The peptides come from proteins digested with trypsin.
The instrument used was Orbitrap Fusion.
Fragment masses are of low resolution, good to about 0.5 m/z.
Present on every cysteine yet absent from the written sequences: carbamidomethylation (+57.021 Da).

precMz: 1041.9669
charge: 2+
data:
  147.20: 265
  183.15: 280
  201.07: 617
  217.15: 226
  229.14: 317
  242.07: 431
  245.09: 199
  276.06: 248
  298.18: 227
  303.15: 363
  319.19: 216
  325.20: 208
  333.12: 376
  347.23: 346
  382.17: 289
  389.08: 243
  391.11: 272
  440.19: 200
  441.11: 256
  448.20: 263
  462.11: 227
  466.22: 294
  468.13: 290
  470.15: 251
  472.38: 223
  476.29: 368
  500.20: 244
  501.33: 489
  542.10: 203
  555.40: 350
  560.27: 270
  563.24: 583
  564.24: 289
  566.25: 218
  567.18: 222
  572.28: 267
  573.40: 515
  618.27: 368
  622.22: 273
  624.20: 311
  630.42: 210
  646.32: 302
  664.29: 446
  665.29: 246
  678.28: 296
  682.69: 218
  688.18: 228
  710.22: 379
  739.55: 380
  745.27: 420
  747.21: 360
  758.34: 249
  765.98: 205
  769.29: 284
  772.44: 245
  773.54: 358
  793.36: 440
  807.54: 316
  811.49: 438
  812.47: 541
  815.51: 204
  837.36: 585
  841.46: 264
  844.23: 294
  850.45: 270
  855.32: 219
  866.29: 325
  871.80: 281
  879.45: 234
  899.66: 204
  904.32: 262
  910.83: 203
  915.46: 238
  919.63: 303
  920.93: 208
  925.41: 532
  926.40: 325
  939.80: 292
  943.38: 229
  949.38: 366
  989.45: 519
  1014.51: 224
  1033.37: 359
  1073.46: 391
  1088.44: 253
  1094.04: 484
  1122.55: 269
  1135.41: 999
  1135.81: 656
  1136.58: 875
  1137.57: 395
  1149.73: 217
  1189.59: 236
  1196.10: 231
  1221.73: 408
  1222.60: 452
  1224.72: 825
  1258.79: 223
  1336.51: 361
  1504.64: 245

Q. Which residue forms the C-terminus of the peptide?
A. Lysine, K.

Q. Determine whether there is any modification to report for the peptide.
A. No, none to report.

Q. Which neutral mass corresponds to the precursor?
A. Subtract 1.00728 from the m/z and multiply the result by 2: 2081.919 Da.

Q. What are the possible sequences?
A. VEGCDEGNSPLNFTSETVK, high, 99%

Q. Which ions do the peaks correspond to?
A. y1 = 147.20, y3 = 347.23, y4 = 476.29, y5 = 563.24, y6 = 664.29, y7 = 811.49, y8 = 925.41, y10 = 1135.41, y11 = 1222.60, y12 = 1336.51, b2 = 229.14, b7 = 747.21, y14-H2O = 1504.64, b8-NH3 = 844.23, a2 = 201.07, y5 13C = 564.24, y6 13C = 665.29, y8 13C = 926.40

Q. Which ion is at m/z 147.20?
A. Peak at m/z 147.20, assigned y1: the last residue (K), charge 1+.

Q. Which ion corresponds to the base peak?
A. The ion at m/z 1135.41 is y10, corresponding to the last 10 residues (PLNFTSETVK), charge 1+.

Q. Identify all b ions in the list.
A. b2 and b7.